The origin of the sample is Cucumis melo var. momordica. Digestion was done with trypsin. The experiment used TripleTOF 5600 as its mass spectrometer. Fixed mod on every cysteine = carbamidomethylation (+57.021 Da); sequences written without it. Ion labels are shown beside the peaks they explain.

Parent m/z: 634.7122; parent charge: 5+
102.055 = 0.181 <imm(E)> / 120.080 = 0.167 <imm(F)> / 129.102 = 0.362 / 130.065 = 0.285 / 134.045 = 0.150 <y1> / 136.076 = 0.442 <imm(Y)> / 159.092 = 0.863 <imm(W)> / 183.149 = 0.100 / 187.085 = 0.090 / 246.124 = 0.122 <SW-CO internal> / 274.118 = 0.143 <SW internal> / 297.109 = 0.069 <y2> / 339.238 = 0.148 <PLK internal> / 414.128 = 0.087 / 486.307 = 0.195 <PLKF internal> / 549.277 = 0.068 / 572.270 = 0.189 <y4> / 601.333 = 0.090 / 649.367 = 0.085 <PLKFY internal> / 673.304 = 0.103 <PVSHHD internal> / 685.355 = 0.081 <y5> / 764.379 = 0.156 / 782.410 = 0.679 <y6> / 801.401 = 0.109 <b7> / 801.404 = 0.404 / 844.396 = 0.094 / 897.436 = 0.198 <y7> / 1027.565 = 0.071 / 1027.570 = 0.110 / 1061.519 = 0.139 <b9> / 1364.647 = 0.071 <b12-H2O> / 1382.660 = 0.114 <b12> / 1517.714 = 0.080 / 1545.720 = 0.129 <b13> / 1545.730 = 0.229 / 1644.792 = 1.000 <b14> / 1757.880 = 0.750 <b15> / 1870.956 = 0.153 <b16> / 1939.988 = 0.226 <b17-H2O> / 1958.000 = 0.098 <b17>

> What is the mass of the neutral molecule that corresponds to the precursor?
3168.525 Da, where the mass equals 5 times (m/z − 1.00728).

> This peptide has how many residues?
It has 26 residues.

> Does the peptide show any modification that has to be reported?
No, there is none to report.

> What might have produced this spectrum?
KPVSHHDPYPHSYVLISWEDPLKFYD
Assignment confidence: 99%

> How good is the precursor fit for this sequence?
Calc. m/z 634.7142, error -3.1 ppm.

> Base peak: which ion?
m/z 1644.792 is assigned as b14, that is, the first 14 residues (KPVSHHDPYPHSYV), charge 1+.